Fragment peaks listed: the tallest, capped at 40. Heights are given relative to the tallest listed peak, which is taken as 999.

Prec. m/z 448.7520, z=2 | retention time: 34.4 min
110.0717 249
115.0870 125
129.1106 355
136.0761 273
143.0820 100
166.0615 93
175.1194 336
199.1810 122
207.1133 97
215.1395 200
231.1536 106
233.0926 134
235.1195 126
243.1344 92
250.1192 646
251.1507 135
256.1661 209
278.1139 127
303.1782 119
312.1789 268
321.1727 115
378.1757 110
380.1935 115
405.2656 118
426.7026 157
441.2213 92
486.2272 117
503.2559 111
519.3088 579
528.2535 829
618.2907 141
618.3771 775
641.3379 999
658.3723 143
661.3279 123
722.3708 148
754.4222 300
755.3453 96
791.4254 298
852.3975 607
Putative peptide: AAILSEHR (confident, 99%)
PTMs: none; Mass error: +2.1 ppm; Bonds covered: 6 of 7; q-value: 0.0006; Source protein: Probable transcriptional regulator protein, GntR family (RHE_PE00101, Q2K094); Protein's organism: Rhizobium etli; Observed mass: 895.489 Da; Order taken from the database: none
Peaks accounted for:
  175.1194 y1+
  312.1789 y2+
  441.2213 y3+
  528.2535 y4+
  641.3379 y5+
  321.1727 y5++
  754.4222 y6+
  143.0820 b2+
  256.1661 b3+
  115.0870 a2+
  110.0717 H immonium

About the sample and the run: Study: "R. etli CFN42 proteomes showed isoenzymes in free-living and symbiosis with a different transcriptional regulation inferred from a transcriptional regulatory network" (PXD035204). The sample was obtained from Rhizobium etli CFN 42. Sample details: strain: CFN42; material: free-living cells; setting: free-living culture; time: 6 h growth; medium: minimal medium with ammonium chloride and succinate. Digestion enzyme: trypsin. The spectra come from LTQ, and fragmentation was by HCD.